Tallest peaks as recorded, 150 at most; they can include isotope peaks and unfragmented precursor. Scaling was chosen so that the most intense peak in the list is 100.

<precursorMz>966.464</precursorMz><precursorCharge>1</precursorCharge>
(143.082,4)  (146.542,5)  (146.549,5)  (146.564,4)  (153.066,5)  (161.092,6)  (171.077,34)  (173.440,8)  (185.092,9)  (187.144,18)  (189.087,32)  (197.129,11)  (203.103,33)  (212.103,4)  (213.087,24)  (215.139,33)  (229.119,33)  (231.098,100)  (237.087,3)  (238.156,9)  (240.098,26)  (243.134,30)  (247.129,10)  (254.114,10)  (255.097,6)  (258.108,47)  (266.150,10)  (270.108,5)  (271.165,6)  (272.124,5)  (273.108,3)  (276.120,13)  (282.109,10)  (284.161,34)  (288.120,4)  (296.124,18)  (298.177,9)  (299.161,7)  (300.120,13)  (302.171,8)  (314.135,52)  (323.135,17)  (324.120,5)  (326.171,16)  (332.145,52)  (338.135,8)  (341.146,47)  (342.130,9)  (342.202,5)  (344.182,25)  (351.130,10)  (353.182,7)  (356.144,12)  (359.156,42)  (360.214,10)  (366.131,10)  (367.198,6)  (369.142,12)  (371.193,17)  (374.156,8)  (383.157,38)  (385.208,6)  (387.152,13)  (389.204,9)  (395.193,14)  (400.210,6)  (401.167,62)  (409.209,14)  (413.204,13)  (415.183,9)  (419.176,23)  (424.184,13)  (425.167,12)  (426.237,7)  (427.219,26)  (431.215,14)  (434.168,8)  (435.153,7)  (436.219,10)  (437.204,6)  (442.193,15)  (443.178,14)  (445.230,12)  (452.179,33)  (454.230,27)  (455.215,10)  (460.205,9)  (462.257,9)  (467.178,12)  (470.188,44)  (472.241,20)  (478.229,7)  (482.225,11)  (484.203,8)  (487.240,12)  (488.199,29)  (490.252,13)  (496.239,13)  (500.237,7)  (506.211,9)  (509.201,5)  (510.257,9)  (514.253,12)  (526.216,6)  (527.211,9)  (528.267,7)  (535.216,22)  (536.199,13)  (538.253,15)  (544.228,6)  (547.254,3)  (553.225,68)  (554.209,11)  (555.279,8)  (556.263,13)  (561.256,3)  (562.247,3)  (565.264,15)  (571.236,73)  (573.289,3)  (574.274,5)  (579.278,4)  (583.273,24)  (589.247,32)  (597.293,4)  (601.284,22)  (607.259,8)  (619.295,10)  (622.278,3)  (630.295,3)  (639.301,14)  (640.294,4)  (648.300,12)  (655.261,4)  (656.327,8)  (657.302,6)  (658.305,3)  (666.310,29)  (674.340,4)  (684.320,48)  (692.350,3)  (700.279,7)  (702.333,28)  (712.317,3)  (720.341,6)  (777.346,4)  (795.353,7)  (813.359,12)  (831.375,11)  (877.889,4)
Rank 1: TETSSTLEV - 99%
PTMs: none
Molecular formula: C39H67N9O19
Intensity explained: 20%
Bond coverage: 6 of 8
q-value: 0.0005
Protein match: Spermatid perinuclear RNA-binding protein (STRBP, Q96SI9)
Position in protein: 492-500
Protein's organism: Homo sapiens
Order taken from the database: T1-E2, E8-V9
Peaks accounted for: 203.103 is a2+; 229.119 is y2-H2O+; 231.098 is b2+; 247.129 is y2+; 332.145 is b3+; 342.202 is y3-H2O+; 360.214 is y3+; 401.167 is b4-H2O+; 419.176 is b4+; 488.199 is b5-H2O+; 506.211 is b5+; 589.247 is b6-H2O+; 607.259 is b6+; 692.350 is a7+; 702.333 is b7-H2O+; 720.341 is b7+; 831.375 is b8-H2O+

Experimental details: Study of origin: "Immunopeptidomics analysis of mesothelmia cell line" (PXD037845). Species of origin: Homo sapiens. Protease treatment was omitted before the peptides were measured. Analysis was carried out on Orbitrap Fusion.